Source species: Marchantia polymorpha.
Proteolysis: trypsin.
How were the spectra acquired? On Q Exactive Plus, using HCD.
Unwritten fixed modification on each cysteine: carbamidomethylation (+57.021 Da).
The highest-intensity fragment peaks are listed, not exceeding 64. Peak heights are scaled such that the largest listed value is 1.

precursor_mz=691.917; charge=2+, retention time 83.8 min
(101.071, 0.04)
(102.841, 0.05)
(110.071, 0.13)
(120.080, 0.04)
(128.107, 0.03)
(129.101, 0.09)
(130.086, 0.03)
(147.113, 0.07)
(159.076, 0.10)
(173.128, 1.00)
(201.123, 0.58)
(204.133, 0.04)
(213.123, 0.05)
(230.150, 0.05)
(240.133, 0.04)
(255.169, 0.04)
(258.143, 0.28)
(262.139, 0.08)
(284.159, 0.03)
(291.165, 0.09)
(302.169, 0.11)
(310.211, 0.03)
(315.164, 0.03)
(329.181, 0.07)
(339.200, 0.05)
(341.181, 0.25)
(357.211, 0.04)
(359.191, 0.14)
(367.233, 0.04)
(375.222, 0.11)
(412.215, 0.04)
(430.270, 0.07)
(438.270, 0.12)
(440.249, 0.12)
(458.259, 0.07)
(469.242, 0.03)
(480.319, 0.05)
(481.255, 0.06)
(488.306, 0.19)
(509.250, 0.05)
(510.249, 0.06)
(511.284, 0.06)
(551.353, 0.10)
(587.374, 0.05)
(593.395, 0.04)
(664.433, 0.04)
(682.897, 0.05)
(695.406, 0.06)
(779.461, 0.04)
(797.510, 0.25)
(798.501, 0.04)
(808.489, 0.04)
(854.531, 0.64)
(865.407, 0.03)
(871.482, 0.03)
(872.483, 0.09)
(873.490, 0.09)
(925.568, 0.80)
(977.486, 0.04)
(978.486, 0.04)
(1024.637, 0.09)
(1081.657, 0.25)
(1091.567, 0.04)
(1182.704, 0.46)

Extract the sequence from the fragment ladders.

Neutral mass 1381.819 Da (precursor m/z 691.917, 2+).

From a start of water plus a proton (19.018), the y ions read from the C-terminal end:
y1 147.113: +128.095 = K
y2 262.139: +115.026 = D
y3 375.222: +113.083 = L/I
y4 488.306: +113.084 = L/I
y5 587.374: +99.068 = V
y7 797.510: +210.136 = perhaps L/I + P (order unknown)
y8 854.531: +57.021 = G
y9 925.568: +71.037 = A
y10 1024.637: +99.069 = V
y11 1081.657: +57.020 = G
y12 1182.704: +101.047 = T
The last y ion falls 200.12 short of MH+, which corresponds to perhaps L/I + S, or T + V (order unknown)

b series, reading in from the N-terminus, initial value a proton (1.007):
b2 201.123: +200.116 = perhaps L/I + S, or T + V (order unknown)
b3 302.169: +101.046 = T
b4 359.191: +57.022 = G
b5 458.259: +99.068 = V

Together the steps give [200.116 Da]TGVAG[210.136 Da]VLLDK, with each open stretch written as its mass. Any L could be I.

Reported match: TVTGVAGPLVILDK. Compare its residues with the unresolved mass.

200.116: TV, 200.116 by calculation
210.136: PL, 210.137 by calculation
Whole peptide: calculated 1381.818 Da, measured 1381.819.

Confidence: very strong, 99%
Peaks accounted for: 129.101 (y1-H2O); 130.086 (y1-NH3); 147.113 (y1); 159.076 (TG internal); 173.128 (a2); 201.123 (b2); 240.133 (VTG-H2O internal); 258.143 (VTG internal); 262.139 (y2); 284.159 (b3-H2O); 302.169 (b3); 310.211 (PLV internal); 329.181 (TGVA internal); 339.200 (AGPL internal); 341.181 (b4-H2O); 357.211 (y3-H2O); 359.191 (b4); 367.233 (GPLV internal); 375.222 (y3); 440.249 (b5-H2O); 458.259 (b5); 488.306 (y4); 511.284 (b6-H2O); 587.374 (y5); 797.510 (y7); 854.531 (y8); 925.568 (y9); 1024.637 (y10); 1081.657 (y11); 1182.704 (y12)